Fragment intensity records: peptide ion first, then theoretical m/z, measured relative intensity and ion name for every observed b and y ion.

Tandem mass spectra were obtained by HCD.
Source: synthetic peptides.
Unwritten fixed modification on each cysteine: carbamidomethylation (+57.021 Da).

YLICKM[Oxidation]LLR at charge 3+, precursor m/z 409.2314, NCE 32
```text
175.119; 36 [y(1)]
277.155; 21 [b(2)]
288.203; 20 [y(2)]
338.712; 16 [y(5) 2+]
401.287; 32 [y(3)]
418.728; 100 [y(6) 2+]
475.270; 49 [y(7) 2+]
531.812; 16 [y(8) 2+]
548.323; 36 [y(4)]
676.417; 51 [y(5)]
836.448; 56 [y(6)]
```

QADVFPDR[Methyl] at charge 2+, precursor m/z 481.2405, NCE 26
```text
189.135; 17 [y(1)]
200.103; 12 [b(2)]
274.645; 7 [y(4) 2+]
304.162; 2 [y(2)]
315.130; 7 [b(3)]
324.179; 1 [y(5) 2+]
401.214; 100 [y(3)]
414.198; 4 [b(4)]
548.283; 91 [y(4)]
647.351; 19 [y(5)]
762.378; 50 [y(6)]
833.415; 10 [y(7)]
```

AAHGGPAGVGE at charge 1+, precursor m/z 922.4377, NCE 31
```text
205.082; 8 [y(2)]
280.140; 38 [b(3)]
337.162; 23 [b(4)]
361.172; 8 [y(4)]
394.183; 54 [b(5)]
491.236; 10 [b(6)]
529.262; 47 [y(6)]
562.273; 39 [b(7)]
586.283; 33 [y(7)]
619.295; 58 [b(8)]
643.305; 30 [y(8)]
718.363; 100 [b(9)]
775.385; 24 [b(10)]
780.363; 87 [y(9)]
851.401; 7 [y(10)]
```

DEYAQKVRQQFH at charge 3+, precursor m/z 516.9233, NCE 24
```text
156.077; 24 [y(1)]
245.077; 35 [b(2)]
471.767; 6 [y(7) 2+]
535.796; 12 [y(8) 2+]
571.315; 53 [y(9) 2+]
652.847; 100 [y(10) 2+]
697.347; 12 [b(11) 2+]
```

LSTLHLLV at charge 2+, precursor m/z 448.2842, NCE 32
```text
118.086; 32 [y(1)]
201.123; 23 [b(2)]
231.170; 11 [y(2)]
276.661; 5 [b(5) 2+]
333.203; 5 [b(6) 2+]
481.313; 23 [y(4)]
552.314; 100 [b(5)]
594.397; 4 [y(5)]
665.398; 52 [b(6)]
695.445; 10 [y(6)]
778.482; 6 [b(7)]
782.477; 30 [y(7)]
```

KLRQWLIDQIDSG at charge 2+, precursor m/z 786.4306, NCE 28
```text
163.071; 10 [y(2)]
278.098; 7 [y(3)]
391.182; 5 [y(4)]
398.287; 6 [b(3)]
413.258; 6 [b(6) 2+]
469.800; 12 [b(7) 2+]
519.241; 9 [y(5)]
526.346; 4 [b(4)]
527.314; 35 [b(8) 2+]
591.343; 79 [b(9) 2+]
634.268; 5 [y(6)]
647.885; 44 [b(10) 2+]
705.399; 100 [b(11) 2+]
712.425; 13 [b(5)]
747.352; 4 [y(7)]
748.915; 20 [b(12) 2+]
825.509; 32 [b(6)]
860.436; 2 [y(8)]
938.593; 50 [b(7)]
1053.620; 48 [b(8)]
1181.679; 22 [b(9)]
1294.763; 6 [b(10)]
```

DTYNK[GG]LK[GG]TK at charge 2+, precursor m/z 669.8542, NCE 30
```text
147.113; 32 [y(1)]
217.082; 30 [b(2)]
248.160; 71 [y(2)]
380.145; 12 [b(3)]
480.285; 51 [y(6) 2+]
490.298; 77 [y(3)]
561.817; 96 [y(7) 2+]
603.382; 100 [y(4)]
612.341; 30 [y(8) 2+]
736.326; 21 [b(5)]
845.520; 80 [y(5)]
849.410; 12 [b(6)]
959.563; 94 [y(6)]
1091.548; 31 [b(7)]
1122.627; 26 [y(7)]
1192.596; 13 [b(8)]
```

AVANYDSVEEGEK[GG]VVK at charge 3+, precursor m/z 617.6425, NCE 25
```text
147.113; 8 [y(1)]
171.113; 35 [b(2)]
242.150; 7 [b(3)]
246.181; 7 [y(2)]
345.250; 4 [y(3)]
387.229; 2 [y(6) 2+]
451.751; 2 [y(7) 2+]
516.272; 3 [y(8) 2+]
587.388; 6 [y(4)]
609.322; 5 [y(10) 2+]
666.836; 9 [y(11) 2+]
716.430; 3 [y(5)]
721.315; 2 [b(7)]
748.367; 22 [y(12) 2+]
773.452; 19 [y(6)]
803.373; 2 [b(14) 2+]
805.389; 23 [y(13) 2+]
820.384; 2 [b(8)]
840.907; 100 [y(14) 2+]
890.442; 2 [y(15) 2+]
902.494; 19 [y(7)]
949.426; 2 [b(9)]
1031.537; 27 [y(8)]
1130.605; 7 [y(9)]
1217.637; 7 [y(10)]
1332.664; 8 [y(11)]
```

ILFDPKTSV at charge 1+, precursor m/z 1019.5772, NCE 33
```text
227.175; 19 [b(2)]
306.166; 4 [y(3)]
374.244; 2 [b(3)]
434.261; 13 [y(4)]
489.271; 7 [b(4)]
531.314; 100 [y(5)]
586.324; 2 [b(5)]
646.341; 5 [y(6)]
714.419; 4 [b(6)]
793.409; 3 [y(7)]
815.466; 13 [b(7)]
902.498; 6 [b(8)]
906.493; 2 [y(8)]
```

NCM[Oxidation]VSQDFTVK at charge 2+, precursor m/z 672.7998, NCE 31
```text
147.113; 21 [y(1)]
246.181; 15 [y(2)]
275.081; 49 [b(2)]
347.229; 17 [y(3)]
422.116; 36 [b(3)]
494.297; 21 [y(4)]
521.185; 8 [b(4)]
535.763; 2 [y(9) 2+]
608.217; 1 [b(5)]
609.324; 16 [y(5)]
615.778; 23 [y(10) 2+]
737.383; 16 [y(6)]
824.415; 100 [y(7)]
851.302; 1 [b(7)]
923.483; 53 [y(8)]
1070.519; 32 [y(9)]
```

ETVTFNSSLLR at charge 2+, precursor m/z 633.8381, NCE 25
```text
175.119; 10 [y(1)]
231.098; 19 [b(2)]
288.203; 8 [y(2)]
330.166; 8 [b(3)]
401.287; 6 [y(3)]
418.735; 4 [y(7) 2+]
431.214; 9 [b(4)]
469.259; 16 [y(8) 2+]
488.319; 14 [y(4)]
518.793; 14 [y(9) 2+]
569.317; 2 [y(10) 2+]
575.351; 35 [y(5)]
578.282; 2 [b(5)]
689.394; 92 [y(6)]
692.325; 2 [b(6)]
836.462; 74 [y(7)]
937.510; 100 [y(8)]
1036.579; 31 [y(9)]
```

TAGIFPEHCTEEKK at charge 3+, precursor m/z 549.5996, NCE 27
```text
147.113; 2 [y(1)]
173.092; 23 [b(2)]
230.114; 8 [b(3)]
275.208; 3 [y(2)]
343.198; 4 [b(4)]
466.219; 2 [y(7) 2+]
579.266; 27 [y(9) 2+]
652.801; 44 [y(10) 2+]
709.343; 5 [y(11) 2+]
737.853; 100 [y(12) 2+]
773.372; 15 [y(13) 2+]
794.371; 2 [y(6)]
931.430; 2 [y(7)]
1157.526; 5 [y(9)]
```

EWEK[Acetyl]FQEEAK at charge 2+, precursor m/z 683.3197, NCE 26
```text
147.113; 11 [y(1)]
218.150; 17 [y(2)]
316.129; 10 [b(2)]
347.193; 11 [y(3)]
445.172; 3 [b(3)]
461.237; 17 [y(7) 2+]
476.235; 24 [y(4)]
525.759; 11 [y(8) 2+]
604.294; 39 [y(5)]
615.277; 3 [b(4)]
618.798; 8 [y(9) 2+]
751.362; 100 [y(6)]
762.346; 2 [b(5)]
921.468; 45 [y(7)]
1050.510; 52 [y(8)]
```

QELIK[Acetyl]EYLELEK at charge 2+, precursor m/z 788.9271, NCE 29
```text
147.113; 12 [y(1)]
258.108; 34 [b(2)]
276.155; 13 [y(2)]
371.193; 37 [b(3)]
389.239; 18 [y(3)]
484.277; 9 [b(4)]
518.282; 20 [y(4)]
547.292; 19 [y(8) 2+]
603.834; 17 [y(9) 2+]
631.366; 15 [y(5)]
654.382; 3 [b(5)]
660.376; 8 [y(10) 2+]
783.425; 2 [b(6)]
794.429; 37 [y(6)]
923.472; 65 [y(7)]
946.488; 2 [b(7)]
1093.578; 100 [y(8)]
1188.615; 3 [b(9)]
1206.662; 39 [y(9)]
1319.746; 32 [y(10)]
1448.788; 3 [y(11)]
```